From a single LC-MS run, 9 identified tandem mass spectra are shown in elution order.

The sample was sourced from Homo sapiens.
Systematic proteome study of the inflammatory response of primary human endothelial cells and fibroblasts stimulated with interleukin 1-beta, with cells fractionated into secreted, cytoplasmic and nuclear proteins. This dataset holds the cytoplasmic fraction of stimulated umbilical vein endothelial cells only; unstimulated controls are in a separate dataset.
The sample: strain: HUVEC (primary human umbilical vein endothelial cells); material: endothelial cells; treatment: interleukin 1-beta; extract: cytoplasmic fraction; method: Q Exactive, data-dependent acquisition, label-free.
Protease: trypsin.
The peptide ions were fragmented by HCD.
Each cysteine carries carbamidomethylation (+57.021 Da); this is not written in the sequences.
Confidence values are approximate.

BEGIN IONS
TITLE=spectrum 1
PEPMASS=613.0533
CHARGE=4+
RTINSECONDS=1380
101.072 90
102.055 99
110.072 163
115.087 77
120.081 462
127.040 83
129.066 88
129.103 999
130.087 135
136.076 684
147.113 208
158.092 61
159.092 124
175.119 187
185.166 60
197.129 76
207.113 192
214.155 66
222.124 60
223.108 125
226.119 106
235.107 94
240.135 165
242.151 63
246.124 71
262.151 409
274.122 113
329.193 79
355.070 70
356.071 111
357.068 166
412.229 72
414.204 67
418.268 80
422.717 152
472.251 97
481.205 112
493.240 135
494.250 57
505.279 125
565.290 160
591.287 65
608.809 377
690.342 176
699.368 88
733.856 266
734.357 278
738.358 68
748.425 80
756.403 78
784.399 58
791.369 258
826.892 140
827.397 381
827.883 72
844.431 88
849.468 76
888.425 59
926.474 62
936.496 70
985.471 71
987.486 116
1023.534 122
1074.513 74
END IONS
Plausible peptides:
#1 EKKPQNAADSYSWVPERAESR isolated at M+1 [very likely]
Modifications: none | Elemental formula: C105H162N32O36 | Calculated mass: 2447.1829 Da | Taxon: Homo sapiens | Precursor neutral mass: 2448.184 Da (M+1 peak)
What each peak is:
ion	m/z
Y immonium	136.076
y2	262.151
y7-17	827.397
y10^2	608.809
y12^2 M+1	734.357
y12^2	733.856
y13^2	791.369
y1	175.119
y11^2	690.342
b2-18	240.135
y9^2	565.290
y7^2	422.717
y14^2	826.892
y4-17^2	223.108
W immonium	159.092
int. PQ	226.119
a1	102.055
y8^2	472.251
Q immonium	101.072
y7	844.431
b8-18	849.468
int. VP	197.129
b17-17^2	985.471
y7-17^2	414.204
b4^2	242.151
y8-17	926.474
y1-17	158.092

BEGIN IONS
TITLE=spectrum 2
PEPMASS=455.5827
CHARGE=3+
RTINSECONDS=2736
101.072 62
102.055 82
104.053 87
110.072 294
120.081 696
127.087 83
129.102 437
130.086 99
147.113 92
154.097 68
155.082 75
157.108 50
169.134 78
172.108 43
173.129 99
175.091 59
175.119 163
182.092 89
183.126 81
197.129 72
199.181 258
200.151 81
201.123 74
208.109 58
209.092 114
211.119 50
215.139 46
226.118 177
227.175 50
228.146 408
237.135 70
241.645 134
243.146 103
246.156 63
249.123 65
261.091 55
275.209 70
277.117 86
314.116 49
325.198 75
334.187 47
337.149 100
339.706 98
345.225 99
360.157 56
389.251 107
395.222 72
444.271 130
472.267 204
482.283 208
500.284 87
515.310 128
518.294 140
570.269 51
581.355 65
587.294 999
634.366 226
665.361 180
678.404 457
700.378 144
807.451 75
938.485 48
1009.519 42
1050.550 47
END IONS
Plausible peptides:
#1 LLQ(+0.98)AMEPVHVAR [near certain]
Modifications: deamidation on Q3 | Elemental formula: C60H101N17O17S | Calculated mass: 1363.7282 Da | Taxon: Homo sapiens | Precursor neutral mass: 1363.726 Da
What each peak is:
ion	m/z
y6	678.404
H immonium	110.072
a2	199.181
y4	482.283
y1	175.119
y4^2	241.645
y3	345.225
y6^2	339.706
M immonium	104.053
E immonium	102.055
y7	807.451
y7-18^2	395.222
y5	581.355
y2	246.156
b2	227.175
y1-18	157.108
y8	938.485
int. PVH	334.187
y9	1009.519
Apparently also in the isolation window: RAPFDLFENKK, 3+, precursor 455.58. Ions: y1 147.113, b2 228.146, y2 275.209, b3 325.198, y3 389.251, b4 472.267, y4 518.294, b5 587.294, y5 665.361, b6 700.378

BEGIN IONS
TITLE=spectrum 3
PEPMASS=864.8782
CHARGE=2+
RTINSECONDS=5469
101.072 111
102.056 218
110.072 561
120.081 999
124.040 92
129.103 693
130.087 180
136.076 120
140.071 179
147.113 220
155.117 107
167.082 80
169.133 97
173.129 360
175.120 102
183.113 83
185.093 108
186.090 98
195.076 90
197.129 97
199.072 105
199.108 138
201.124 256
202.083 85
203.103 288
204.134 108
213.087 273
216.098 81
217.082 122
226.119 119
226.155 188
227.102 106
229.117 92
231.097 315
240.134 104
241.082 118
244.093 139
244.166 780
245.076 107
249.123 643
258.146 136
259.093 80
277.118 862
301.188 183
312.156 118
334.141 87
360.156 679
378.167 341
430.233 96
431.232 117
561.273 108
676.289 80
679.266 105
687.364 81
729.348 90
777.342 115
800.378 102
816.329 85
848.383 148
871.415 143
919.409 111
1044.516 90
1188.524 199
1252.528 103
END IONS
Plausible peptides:
#1 FETVGM(+15.99)EAATDEGMPK [near certain]
Modifications: oxidation on M6 | Elemental formula: C72H113N17O28S2 | Calculated mass: 1727.7382 Da | Taxon: Homo sapiens | Precursor neutral mass: 1727.742 Da
What each peak is:
ion	m/z
F immonium	120.081
b2	277.118
y2	244.166
y1-18	129.103
b3-18	360.156
a2	249.123
int. TV-28	173.129
b3	378.167
int. ET	231.097
int. ET-28	203.103
int. ET-18	213.087
int. TV	201.124
y1	147.113
E immonium	102.056
y12-64	1188.524
y2-18	226.155
y1-17	130.087
y8	848.383
int. TVG	258.146
int. TD	217.082
y7	777.342
y9	919.409
y5	561.273
int. DE	245.076
int. TD-18	199.072
int. TVG-18	240.134
y12	1252.528
int. TV-18	183.113
y6	676.289

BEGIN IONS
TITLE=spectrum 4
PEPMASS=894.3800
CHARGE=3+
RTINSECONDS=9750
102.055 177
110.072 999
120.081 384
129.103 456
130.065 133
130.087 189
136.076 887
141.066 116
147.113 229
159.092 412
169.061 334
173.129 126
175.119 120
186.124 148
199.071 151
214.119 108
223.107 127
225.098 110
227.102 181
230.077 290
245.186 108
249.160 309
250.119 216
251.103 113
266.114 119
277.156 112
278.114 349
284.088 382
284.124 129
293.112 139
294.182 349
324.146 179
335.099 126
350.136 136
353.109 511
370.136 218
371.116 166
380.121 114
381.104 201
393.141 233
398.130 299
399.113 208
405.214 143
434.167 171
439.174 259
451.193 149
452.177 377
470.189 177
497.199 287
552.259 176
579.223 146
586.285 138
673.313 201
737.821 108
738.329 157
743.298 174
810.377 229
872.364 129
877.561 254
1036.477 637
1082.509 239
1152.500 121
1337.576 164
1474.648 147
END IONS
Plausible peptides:
#1 EGDNVN(+0.98)YDWIHWDPEHSYEFK [very likely]
Modifications: deamidation on N6 | Elemental formula: C123H157N29O40 | Calculated mass: 2680.1143 Da | Taxon: Homo sapiens | Precursor neutral mass: 2680.118 Da
What each peak is:
ion	m/z
H immonium	110.072
Y immonium	136.076
y8	1036.477
y1-18	129.103
W immonium	159.092
F immonium	120.081
b3-18	284.088
y2	294.182
b2-18	169.061
b4-18	398.130
int. DN	230.077
b5-18	497.199
int. HWD	439.174
y1	147.113
y6	810.377
b4-17	399.113
y5	673.313
y1-17	130.087
int. PE	227.102
int. HW	324.146
a1	102.055
int. DWIH	552.259
int. PEHSYE	743.298
y10	1337.576
y11^2 M+1	738.329
int. PEHS	451.193
int. NV-28	186.124
y11	1474.648
y3-18	405.214
int. YE	293.112
y4	586.285
int. SY-28	223.107
int. SY	251.103
y2-17	277.156
int. HS	225.098
int. NV	214.119
y11^2	737.821

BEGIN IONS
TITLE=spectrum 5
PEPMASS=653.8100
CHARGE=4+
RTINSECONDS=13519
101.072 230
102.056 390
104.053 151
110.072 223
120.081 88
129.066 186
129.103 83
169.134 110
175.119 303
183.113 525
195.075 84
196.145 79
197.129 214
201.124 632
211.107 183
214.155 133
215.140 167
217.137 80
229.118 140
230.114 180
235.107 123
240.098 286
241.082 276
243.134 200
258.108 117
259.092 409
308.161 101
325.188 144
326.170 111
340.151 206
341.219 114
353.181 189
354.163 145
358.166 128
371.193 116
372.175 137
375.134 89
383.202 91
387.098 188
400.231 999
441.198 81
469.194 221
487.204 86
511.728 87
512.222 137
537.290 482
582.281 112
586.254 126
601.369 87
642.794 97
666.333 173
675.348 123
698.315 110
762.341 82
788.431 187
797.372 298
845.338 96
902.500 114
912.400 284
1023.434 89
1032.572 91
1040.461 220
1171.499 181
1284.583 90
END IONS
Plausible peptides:
#1 EVEELEQLTQQLMQDMEHPQR isolated at M+1 [very likely]
Modifications: none | Elemental formula: C108H175N31O40S2 | Calculated mass: 2610.2054 Da | Taxon: Homo sapiens | Precursor neutral mass: 2611.211 Da (M+1 peak)
What each peak is:
ion	m/z
y3	400.231
a2	201.124
y4	537.290
int. EE	259.092
a1	102.056
y1	175.119
y6	797.372
int. EQ-18	240.098
y7	912.400
int. EE-18	241.082
Q immonium	101.072
H immonium	110.072
b4-18	469.194
y8	1040.461
int. LT-18	197.129
b3-18	340.151
int. EL	243.134
int. LEQ-18	353.181
b2-18	211.107
y9	1171.499
int. TQ	230.114
y5	666.333
int. LT	215.140
M immonium	104.053
b2	229.118
y8-17^2	512.222
int. EEL	372.175
y9^2	586.254
int. EQ	258.108
int. LEQ	371.193
b5-18	582.281
y11-17^2	698.315
y10^2	642.794
y3-17	383.202
y10	1284.583
int. MQD	375.134
y8-17	1023.434
y8-18^2	511.728
b4	487.204
y12-17^2	762.341

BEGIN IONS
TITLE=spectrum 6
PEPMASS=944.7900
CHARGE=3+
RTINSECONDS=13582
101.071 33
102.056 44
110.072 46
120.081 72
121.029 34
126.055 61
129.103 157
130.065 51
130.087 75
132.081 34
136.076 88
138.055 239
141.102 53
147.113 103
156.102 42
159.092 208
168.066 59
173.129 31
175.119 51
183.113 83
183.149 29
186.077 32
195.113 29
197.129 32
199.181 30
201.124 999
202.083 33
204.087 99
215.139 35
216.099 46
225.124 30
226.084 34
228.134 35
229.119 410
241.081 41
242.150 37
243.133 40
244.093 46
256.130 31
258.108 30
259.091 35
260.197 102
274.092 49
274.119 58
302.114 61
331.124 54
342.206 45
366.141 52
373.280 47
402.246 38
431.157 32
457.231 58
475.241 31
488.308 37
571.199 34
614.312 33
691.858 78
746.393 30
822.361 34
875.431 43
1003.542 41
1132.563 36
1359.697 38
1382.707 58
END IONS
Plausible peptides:
#1 DILDWEESNELQNLEKEEEDILK isolated at M+1 [very likely]
Modifications: none | Elemental formula: C122H191N29O48 | Calculated mass: 2830.3396 Da | Taxon: Homo sapiens | Precursor neutral mass: 2831.348 Da (M+1 peak)
What each peak is:
ion	m/z
a2	201.124
b2	229.119
W immonium	159.092
y1-18	129.103
y1	147.113
y2	260.197
y1-17	130.087
int. DW	302.114
b4	457.231
int. DW-28	274.119
int. ESN	331.124
y3	373.280
int. NE	244.093
int. NE-28	216.099
b3	342.206
E immonium	102.056
y7	875.431
int. EE-18	241.081
y8	1003.542
int. EL	243.133
y11	1359.697
int. LQ	242.150
y4	488.308
y9	1132.563
int. NL	228.134
int. EE	259.091
int. EL-28	215.139
int. NE-18	226.084
Q immonium	101.071
int. SN	202.083
int. DWE	431.157
int. EL-18	225.124
y6	746.393

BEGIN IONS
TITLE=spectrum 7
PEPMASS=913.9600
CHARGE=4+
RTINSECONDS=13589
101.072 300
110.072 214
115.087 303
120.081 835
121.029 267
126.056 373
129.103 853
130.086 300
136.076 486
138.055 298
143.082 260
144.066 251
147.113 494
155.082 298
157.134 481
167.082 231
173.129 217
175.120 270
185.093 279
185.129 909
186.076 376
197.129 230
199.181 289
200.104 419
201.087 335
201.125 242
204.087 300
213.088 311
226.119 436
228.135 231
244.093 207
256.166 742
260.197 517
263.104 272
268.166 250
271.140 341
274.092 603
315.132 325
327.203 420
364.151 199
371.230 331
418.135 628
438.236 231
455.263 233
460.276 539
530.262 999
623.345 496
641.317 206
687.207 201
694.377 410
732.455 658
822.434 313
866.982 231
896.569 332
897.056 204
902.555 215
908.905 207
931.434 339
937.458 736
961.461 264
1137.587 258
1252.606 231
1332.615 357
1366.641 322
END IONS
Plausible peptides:
#1 LAAAQADMESSKEPGLFDVVIINDSLDQAYAELK isolated at M+1 [very likely]
Modifications: none | Elemental formula: C160H255N39O56S | Calculated mass: 3650.8026 Da | Taxon: Homo sapiens | Precursor neutral mass: 3651.811 Da (M+1 peak)
What each peak is:
ion	m/z
int. PGLFD	530.262
b2	185.129
y1-18	129.103
F immonium	120.081
b3	256.166
y8	937.458
y4	460.276
y2	260.197
y5	623.345
y1	147.113
Y immonium	136.076
a2	157.134
b4	327.203
int. AQ	200.104
y6	694.377
b13	1332.615
int. AAQ	271.140
b18^2	931.434
int. AE	201.087
y3-18	371.230
int. QAD	315.132
y12	1366.641
y7	822.434
int. AA-28	115.087
y1-17	130.086
Q immonium	101.072
int. PG	155.082
int. FD	263.104
int. AA	143.082
y10	1137.587
int. PGL	268.166
int. SL	201.125
b5	455.263
b5-17	438.236
y11	1252.606
int. IN	228.135
int. SL-28	173.129
int. DQ	244.093
b7	641.317
int. YAE	364.151

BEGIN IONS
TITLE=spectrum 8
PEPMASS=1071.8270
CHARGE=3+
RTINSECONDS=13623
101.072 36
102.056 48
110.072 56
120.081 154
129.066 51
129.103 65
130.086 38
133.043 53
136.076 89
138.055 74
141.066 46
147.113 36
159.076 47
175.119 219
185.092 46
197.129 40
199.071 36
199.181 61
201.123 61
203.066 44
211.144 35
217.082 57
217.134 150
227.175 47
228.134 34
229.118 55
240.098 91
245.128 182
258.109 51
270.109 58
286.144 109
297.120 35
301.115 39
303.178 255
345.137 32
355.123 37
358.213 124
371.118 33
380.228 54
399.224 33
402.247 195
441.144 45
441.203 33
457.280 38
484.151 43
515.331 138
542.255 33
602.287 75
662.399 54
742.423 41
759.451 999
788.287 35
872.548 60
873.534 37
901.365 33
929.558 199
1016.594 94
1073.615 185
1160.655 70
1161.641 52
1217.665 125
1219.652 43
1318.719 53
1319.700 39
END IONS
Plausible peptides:
#1 ASEQGDSMLGDLLDSDCTTGSGSGLPFLVQR [very likely]
Modifications: only the fixed ones | Elemental formula: C132H213N37O52S2 | Calculated mass: 3212.4602 Da | Taxon: Homo sapiens | Precursor neutral mass: 3212.459 Da
What each peak is:
ion	m/z
y6	759.451
y2	303.178
y1	175.119
y8	929.558
y3	402.247
y10	1073.615
int. PF	245.128
F immonium	120.081
int. PF-28	217.134
y4	515.331
y12	1217.665
int. LPF	358.213
y9	1016.594
int. EQ-18	240.098
int. DL-28	201.123
int. LL-28	199.181
b3-18	270.109
int. SE	217.082
int. DL	229.118
y5	662.399
y6^2	380.228
C(cam) immonium	133.043
y13	1318.719
int. EQ	258.109
E immonium	102.056
int. LL	227.175
b2	159.076
b2-18	141.066
int. DS	203.066
y6-17	742.423
int. QGD	301.115
int. PFLV	457.280
Q immonium	101.072
int. SE-18	199.071
b8-18	788.287
int. LP	211.144
int. VQ	228.134
b9-18	901.365
int. LGDL	399.224

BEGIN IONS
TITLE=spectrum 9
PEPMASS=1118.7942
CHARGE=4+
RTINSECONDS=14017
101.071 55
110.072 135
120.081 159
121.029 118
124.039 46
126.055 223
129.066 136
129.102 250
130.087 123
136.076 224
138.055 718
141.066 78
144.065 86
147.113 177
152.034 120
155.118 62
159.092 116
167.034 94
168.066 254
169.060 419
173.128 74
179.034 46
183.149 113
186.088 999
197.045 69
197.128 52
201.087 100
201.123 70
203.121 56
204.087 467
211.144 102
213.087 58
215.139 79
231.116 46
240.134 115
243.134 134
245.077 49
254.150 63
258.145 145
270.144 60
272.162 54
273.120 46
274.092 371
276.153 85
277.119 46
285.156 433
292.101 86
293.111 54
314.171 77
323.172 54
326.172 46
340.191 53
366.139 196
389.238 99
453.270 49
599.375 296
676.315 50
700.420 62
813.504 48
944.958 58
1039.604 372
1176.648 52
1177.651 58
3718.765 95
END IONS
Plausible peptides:
#1 GQVMSSLAELEDDFKEGYLETVAAYYEEQHPELTPLLEK [very likely]
Modifications: none | Elemental formula: C200H303N45O69S | Calculated mass: 4471.1305 Da | Taxon: Homo sapiens | Precursor neutral mass: 4471.148 Da
What each peak is:
ion	m/z
b2	186.088
b3	285.156
b2-17	169.060
y9	1039.604
y5	599.375
y1-18	129.102
Y immonium	136.076
y1	147.113
F immonium	120.081
y2-18	258.145
H immonium	110.072
int. EL	243.134
y1-17	130.087
int. PL-28	183.149
int. PL	211.144
int. AE	201.087
y3	389.238
y2	276.153
int. LT	215.139
int. LAE	314.171
int. SL-28	173.128
int. SL	201.123
y6	700.420
y10 M+1	1177.651
y15^2	944.958
int. VM-28	203.121
Q immonium	101.071
int. YE	293.111
y10	1176.648
int. LT-18	197.128
int. ED	245.077
int. PLLE	453.270
y7	813.504
int. VM	231.116